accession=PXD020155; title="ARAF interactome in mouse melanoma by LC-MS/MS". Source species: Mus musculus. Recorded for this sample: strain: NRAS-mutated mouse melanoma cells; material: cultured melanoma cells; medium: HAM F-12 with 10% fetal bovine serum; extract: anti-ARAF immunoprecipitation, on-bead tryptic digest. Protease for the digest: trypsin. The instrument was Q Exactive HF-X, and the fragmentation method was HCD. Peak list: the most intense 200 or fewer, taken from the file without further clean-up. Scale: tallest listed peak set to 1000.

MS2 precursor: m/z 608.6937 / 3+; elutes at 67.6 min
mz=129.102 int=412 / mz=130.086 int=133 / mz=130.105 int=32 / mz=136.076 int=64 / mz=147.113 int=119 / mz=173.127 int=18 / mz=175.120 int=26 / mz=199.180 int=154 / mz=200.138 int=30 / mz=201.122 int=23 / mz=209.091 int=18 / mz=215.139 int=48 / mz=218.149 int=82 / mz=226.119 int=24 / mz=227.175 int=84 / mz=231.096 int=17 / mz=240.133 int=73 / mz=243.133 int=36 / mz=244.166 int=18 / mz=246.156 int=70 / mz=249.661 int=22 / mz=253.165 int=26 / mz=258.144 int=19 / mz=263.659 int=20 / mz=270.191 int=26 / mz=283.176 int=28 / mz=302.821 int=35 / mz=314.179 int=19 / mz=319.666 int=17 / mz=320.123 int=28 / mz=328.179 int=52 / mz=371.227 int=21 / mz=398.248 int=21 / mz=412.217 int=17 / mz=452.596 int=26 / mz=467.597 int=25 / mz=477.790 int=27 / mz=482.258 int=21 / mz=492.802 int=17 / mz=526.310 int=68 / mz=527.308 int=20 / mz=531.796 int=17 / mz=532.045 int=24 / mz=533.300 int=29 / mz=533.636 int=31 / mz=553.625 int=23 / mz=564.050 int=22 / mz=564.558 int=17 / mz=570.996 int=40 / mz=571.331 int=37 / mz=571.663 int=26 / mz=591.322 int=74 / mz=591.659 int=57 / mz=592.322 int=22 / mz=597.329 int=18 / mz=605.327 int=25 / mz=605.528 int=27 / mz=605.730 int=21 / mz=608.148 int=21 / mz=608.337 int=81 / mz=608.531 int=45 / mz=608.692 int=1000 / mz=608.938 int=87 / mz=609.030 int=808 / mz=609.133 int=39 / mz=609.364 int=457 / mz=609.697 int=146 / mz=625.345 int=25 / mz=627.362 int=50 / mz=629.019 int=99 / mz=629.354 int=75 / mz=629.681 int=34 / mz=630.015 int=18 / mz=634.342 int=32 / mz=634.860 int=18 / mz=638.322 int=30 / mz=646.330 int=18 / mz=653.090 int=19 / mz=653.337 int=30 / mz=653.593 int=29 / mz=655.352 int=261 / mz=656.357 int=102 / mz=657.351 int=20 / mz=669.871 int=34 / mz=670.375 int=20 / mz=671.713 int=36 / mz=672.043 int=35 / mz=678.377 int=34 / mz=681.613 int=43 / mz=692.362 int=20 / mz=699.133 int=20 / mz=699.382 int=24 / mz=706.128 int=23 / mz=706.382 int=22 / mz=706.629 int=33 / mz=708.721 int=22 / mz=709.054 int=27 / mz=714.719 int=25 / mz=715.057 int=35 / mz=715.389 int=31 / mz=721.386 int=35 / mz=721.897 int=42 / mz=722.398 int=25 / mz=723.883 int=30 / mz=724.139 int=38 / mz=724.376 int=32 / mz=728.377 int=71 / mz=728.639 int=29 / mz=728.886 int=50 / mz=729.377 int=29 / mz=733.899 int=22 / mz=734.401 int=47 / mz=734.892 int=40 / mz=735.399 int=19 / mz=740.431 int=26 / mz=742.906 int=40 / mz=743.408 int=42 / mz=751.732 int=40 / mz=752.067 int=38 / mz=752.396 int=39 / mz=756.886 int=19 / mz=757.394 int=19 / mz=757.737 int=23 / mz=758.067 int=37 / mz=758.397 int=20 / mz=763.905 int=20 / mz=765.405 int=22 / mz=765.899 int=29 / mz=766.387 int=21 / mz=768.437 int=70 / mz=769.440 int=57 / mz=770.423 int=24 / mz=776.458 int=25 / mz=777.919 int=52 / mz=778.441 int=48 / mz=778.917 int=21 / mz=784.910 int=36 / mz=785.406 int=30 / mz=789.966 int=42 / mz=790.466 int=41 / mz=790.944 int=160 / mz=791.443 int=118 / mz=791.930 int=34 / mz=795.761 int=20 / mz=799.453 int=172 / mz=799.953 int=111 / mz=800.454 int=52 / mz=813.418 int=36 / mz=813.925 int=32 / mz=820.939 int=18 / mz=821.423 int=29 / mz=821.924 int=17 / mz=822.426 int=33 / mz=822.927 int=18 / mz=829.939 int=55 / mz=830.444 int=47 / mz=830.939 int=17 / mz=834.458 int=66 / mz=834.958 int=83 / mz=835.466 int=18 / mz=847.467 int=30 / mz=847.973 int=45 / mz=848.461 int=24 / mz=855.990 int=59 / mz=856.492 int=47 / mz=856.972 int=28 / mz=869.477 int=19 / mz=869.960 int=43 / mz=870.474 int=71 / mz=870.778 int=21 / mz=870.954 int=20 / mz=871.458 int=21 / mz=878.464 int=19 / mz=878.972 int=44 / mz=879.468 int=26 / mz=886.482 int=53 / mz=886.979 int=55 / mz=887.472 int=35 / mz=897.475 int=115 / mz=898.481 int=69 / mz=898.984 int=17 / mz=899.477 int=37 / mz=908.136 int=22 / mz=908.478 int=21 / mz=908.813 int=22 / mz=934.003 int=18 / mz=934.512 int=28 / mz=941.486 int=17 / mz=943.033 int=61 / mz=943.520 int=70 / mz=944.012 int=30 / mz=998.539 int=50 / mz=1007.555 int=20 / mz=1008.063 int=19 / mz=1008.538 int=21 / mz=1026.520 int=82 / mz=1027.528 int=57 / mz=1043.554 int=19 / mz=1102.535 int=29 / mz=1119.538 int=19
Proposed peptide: LLLELEERALLREAR - probable, 90%
PTMs: none
Formula: C80H142N24O24
Calculated mass: 1823.0629 Da
Explained intensity: 38%
Neutral mass: 1823.059 Da
Order not fixed by the main ion series: L5-E7, R8-E13
Ion assignments: 175.120 -> y1 | 199.180 -> a2 | 227.175 -> b2 | 246.156 -> y2 | 314.179 -> y5-NH3++ | 492.802 -> y8++ | 570.996 -> y14+++ | 571.331 -> y14+++ isotope | 571.663 -> y14+++ 2nd isotope | 608.692 -> p+++ | 609.030 -> p+++ isotope | 609.364 -> p+++ 2nd isotope | 609.697 -> p+++ 3rd isotope | 627.362 -> y5-NH3 | 669.871 -> y11-NH3++ | 670.375 -> y11-NH3++ isotope | 678.377 -> y11++ | 733.899 -> y12-H2O++ | 734.401 -> y12-NH3++ | 740.431 -> y6-NH3 | 742.906 -> y12++ | 743.408 -> y12++ isotope | 789.966 -> b13++ | 790.466 -> b13++ isotope | 790.944 -> y13-NH3++ | 791.443 -> y13-NH3++ isotope | 799.453 -> y13++ | 799.953 -> y13++ isotope | 800.454 -> y13++ 2nd isotope | 847.467 -> y14-NH3++ | 847.973 -> y14-NH3++ isotope | 855.990 -> y14++ | 856.492 -> y14++ isotope